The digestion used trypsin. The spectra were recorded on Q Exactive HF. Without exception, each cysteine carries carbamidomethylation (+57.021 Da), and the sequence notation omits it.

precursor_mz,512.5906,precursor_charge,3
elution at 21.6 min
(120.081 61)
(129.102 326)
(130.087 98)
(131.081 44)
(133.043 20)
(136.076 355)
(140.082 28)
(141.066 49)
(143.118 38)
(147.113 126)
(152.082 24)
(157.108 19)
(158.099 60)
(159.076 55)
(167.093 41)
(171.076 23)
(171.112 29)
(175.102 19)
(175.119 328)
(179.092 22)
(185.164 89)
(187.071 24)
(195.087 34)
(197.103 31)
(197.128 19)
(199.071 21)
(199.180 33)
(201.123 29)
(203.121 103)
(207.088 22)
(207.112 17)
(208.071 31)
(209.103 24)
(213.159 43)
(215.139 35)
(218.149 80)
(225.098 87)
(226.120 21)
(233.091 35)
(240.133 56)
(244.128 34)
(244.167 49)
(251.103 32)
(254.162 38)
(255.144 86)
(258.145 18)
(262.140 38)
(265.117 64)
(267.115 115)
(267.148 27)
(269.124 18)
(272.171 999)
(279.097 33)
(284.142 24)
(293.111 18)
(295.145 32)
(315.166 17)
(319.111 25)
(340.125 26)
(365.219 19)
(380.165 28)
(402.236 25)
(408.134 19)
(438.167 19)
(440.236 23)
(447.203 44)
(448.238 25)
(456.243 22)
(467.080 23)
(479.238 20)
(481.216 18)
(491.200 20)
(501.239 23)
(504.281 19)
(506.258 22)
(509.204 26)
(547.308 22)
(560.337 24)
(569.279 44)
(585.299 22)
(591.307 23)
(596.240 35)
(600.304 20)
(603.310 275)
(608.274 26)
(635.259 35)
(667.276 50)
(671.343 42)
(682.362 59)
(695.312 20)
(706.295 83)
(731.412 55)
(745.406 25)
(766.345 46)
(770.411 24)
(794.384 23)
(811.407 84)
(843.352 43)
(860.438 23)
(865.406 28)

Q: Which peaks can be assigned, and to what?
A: 175.119 = y1 +R, 272.171 = y2 +P, 501.239 = y4 +ND, 600.304 = y5 +V, 671.343 = y6 +A, 770.411 = y7 +V, 159.076 = b2 +AS, 596.240 = b6, 667.276 = b7 +A, 766.345 = b8 +V, 865.406 = b9 +V, 157.108 = y1-H2O, 254.162 = y2-H2O, 255.144 = y2-NH3, 141.066 = b2-H2O, 131.081 = a2, 380.165 = GNHA internal

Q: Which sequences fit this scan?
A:
1. ASEGNHAVVAVNDPR 99%

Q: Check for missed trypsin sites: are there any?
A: It has none.

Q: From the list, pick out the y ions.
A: y1, y2, y4, y5, y6 and y7.

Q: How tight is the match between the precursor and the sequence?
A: The expected m/z is 512.5902, making the error +0.7 ppm.

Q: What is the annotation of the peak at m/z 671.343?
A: m/z 671.343, ion y6, the last 6 residues (AVNDPR), charge 1+.